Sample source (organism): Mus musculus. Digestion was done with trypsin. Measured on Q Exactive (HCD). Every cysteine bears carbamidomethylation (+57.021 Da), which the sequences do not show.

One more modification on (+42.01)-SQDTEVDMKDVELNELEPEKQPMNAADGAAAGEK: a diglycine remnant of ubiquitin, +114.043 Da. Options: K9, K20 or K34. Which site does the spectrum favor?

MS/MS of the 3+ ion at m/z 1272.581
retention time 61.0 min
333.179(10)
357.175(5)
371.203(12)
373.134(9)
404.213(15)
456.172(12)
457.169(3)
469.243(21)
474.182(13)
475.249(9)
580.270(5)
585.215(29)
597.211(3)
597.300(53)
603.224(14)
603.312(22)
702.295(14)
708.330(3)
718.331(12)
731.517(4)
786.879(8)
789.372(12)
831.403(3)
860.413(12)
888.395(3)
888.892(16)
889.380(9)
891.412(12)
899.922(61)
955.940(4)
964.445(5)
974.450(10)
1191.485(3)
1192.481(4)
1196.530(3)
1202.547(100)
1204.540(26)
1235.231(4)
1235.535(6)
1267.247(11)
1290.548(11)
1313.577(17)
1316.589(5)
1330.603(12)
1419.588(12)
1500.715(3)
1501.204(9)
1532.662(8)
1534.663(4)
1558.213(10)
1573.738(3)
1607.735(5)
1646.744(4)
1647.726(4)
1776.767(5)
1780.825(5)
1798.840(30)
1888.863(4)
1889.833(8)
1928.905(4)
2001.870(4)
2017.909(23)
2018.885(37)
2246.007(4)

Site = K20; peptide = (+42.01)-SQDTEVDMKDVELNELEPEK(+114.04)QPMNAADGAAAGEK. Putting the modification on K20 matches y17^2 at 899.922, y17 at 1798.840 and b17 at 2017.909; putting it on K9 does not. Modification at K20 explains y4 at 404.213, y7 at 603.312 and y13 at 1202.547; modification at K34 does not.

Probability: 99%
Assigned peaks:
333.18 y3
357.18 int. ELN
371.20 int. K(+114.04)Q
373.13 b3
404.21 y4
456.17 b4-H2O
469.24 int. PEK(+114.04)
474.18 b4
475.25 y5
585.22 b5-H2O
597.30 int. PEK(+114.04)Q
603.22 b5
603.31 y7
702.30 b6
718.33 y8
786.88 y15^2
789.37 y9
860.41 y10
888.40 b15^2
891.41 y17-NH3^2
899.92 y17^2
955.94 y18-NH3^2
964.45 y18^2
974.45 y11
1191.49 b10
1192.48 b10 iso1
1202.55 y13
1290.55 b11
1313.58 y14-NH3
1330.60 y14
1419.59 b12
1532.66 b13
1646.74 b14
1780.83 y17-H2O
1798.84 y17
1888.86 b16
2017.91 b17